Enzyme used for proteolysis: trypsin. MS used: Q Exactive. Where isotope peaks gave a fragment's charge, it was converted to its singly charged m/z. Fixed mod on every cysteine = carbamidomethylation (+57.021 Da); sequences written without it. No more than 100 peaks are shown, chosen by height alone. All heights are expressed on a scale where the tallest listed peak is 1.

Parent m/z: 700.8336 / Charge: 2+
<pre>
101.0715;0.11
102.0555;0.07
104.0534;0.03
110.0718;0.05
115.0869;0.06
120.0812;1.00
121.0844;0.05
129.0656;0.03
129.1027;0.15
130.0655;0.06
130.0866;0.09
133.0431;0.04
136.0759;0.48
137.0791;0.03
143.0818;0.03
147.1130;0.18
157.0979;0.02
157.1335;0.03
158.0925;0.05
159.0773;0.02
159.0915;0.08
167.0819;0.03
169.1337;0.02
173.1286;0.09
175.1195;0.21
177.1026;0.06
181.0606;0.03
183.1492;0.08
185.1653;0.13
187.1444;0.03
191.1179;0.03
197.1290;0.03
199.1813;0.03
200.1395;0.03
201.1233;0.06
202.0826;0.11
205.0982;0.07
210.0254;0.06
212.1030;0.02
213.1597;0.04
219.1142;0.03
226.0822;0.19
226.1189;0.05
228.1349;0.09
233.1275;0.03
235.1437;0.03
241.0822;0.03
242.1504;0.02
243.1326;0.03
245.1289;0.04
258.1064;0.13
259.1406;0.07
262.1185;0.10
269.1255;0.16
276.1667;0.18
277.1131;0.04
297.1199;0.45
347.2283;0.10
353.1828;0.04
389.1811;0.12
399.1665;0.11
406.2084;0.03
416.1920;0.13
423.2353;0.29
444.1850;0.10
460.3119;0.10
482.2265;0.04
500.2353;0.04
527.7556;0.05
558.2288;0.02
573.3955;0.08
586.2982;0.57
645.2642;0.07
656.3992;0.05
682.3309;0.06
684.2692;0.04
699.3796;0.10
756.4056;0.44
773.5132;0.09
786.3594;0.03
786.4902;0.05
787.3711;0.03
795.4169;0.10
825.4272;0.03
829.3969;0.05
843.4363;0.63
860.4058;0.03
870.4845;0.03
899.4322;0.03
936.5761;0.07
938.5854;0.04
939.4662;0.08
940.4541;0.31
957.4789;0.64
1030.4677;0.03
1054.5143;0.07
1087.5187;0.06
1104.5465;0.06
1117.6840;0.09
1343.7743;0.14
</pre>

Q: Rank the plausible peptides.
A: (pyro)-QNAFNSGLYFTR (almost certain, 99%)

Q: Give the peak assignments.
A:
mz,ion
101.0715,imm Q
120.0812,imm F
121.0844,imm F isotope
136.0759,imm Y
137.0791,imm Y isotope
158.0925,y1-NH3
175.1195,y1
191.1179,AF-CO internal
202.0826,NS internal
219.1142,AF internal
226.0822,b2
259.1406,y2-NH3
262.1185,FN internal
269.1255,a3
276.1667,y2
297.1199,b3
406.2084,y3-NH3
416.1920,a4
423.2353,y3
444.1850,b4
558.2288,b5
586.2982,y4
645.2642,b6
684.2692,b7-H2O
756.4056,y6
825.4272,y7-H2O
843.4363,y7
939.4662,y8-H2O
940.4541,y8-NH3
957.4789,y8
1087.5187,y9-NH3
1104.5465,y9